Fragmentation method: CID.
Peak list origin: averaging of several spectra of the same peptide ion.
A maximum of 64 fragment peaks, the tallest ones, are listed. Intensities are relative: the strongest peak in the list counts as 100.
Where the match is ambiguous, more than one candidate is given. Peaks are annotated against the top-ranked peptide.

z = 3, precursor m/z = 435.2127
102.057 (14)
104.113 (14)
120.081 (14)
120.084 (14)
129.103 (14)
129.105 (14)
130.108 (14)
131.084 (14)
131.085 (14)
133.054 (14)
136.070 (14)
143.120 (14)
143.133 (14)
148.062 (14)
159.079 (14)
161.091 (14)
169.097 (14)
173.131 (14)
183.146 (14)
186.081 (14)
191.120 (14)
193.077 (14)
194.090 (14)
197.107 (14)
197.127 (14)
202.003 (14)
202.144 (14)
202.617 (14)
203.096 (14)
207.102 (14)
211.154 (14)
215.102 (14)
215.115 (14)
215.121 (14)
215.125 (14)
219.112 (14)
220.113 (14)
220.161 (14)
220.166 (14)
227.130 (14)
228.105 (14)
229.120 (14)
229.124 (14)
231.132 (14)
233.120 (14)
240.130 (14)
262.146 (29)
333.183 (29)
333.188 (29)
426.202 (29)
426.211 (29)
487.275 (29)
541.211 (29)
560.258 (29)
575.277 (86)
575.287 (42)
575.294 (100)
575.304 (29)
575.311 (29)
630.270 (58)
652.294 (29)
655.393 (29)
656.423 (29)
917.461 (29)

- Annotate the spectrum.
  y(2) +SR 262.15
y(3) +A 333.19
y(4)²⁺ +A 202.62
y(5)²⁺ +G 231.13
y(7) +GG 575.29
y(11) 917.46
b(2) +SA 159.08
b(7) 630.27
b(5)-H2O 426.20
b(6)-H2O 541.21
a(2) 131.08

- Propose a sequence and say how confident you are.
  SADLGDAVGGGAASR
Estimated probability: 0.99
Other contenders: none

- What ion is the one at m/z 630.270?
  At m/z 630.270 the ion is b(7), which denotes the first 7 residues (SADLGDA), charge 1+.

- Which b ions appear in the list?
  b2 and b7.

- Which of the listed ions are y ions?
  y2, y3, y4, y5, y7 and y11.